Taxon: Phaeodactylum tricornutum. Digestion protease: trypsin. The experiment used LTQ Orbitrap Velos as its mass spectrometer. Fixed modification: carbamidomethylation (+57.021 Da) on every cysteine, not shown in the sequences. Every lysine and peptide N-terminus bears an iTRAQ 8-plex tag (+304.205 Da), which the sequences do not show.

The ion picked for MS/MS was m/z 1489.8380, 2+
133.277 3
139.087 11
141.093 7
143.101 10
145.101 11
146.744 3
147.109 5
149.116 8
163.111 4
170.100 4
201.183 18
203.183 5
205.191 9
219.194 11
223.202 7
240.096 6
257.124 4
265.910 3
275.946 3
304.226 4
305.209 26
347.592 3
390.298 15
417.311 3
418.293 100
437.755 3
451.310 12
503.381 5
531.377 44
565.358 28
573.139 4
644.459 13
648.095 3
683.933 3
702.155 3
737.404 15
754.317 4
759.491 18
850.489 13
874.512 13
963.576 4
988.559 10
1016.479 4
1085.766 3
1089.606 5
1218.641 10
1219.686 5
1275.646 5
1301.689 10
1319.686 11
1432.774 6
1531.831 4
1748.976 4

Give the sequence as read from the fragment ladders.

In neutral form, the 2+ precursor at m/z 1489.8380 has a mass of 2977.661 Da.

Beginning at water plus a proton (19.018), read the y ions from the C-terminus:
y1 451.310: +432.292 = K(+304.21)
y2 565.358: +114.048 = N
y4 737.404: +172.046 = possibly D + G
y5 850.489: +113.085 = L/I
y6 963.576: +113.087 = L/I
y8 1219.686: +256.110 = a mass that would fit Q + Q
Final y -> MH+: 1758.98 = a gap, left open

Beginning at a proton (1.007), read the b ions from the N-terminus:
b1 418.293: +417.286 = L/I with the terminal +304.21
b2 531.377: +113.084 = L/I
b3 644.459: +113.082 = L/I
b4 759.491: +115.032 = D
b5 874.512: +115.021 = D
b6 988.559: +114.047 = N
b7 1089.606: +101.047 = T
b8 1218.641: +129.035 = E
b9 1319.686: +101.045 = T
b10 1432.774: +113.088 = L/I
b11 1531.831: +99.057 = V

Joining the ladders at b 1531.831 and y 1219.686: 228.16 = a gap, left open

Partial sequence: LLLDDNTETLV<gap 228.16><gap 256.110>LL<gap 172.046>NK. I and L are not distinguished.

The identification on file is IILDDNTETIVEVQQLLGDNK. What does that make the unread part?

228.16 = EV (calculated 228.111)
256.110 = QQ (calculated 256.117)
172.046 = GD (calculated 172.048)
Calculated mass 2977.643 Da; observed 2977.661 Da.

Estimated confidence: very high
Matched peaks: 451.310 [y1 +K] | 565.358 [y2 +N] | 737.404 [y4 +GD] | 850.489 [y5 +L] | 963.576 [y6 +L] | 1219.686 [y8 +QQ] | 418.293 [b1 +I] | 531.377 [b2 +I] | 644.459 [b3 +L] | 759.491 [b4 +D] | 874.512 [b5 +D] | 988.559 [b6 +N] | 1089.606 [b7 +T] | 1218.641 [b8 +E] | 1319.686 [b9 +T] | 1432.774 [b10 +I] | 1531.831 [b11 +V] | 1301.689 [b9-H2O] | 390.298 [a1] | 503.381 [a2] | 257.124 [internal QQ] | 305.209 [tag ion]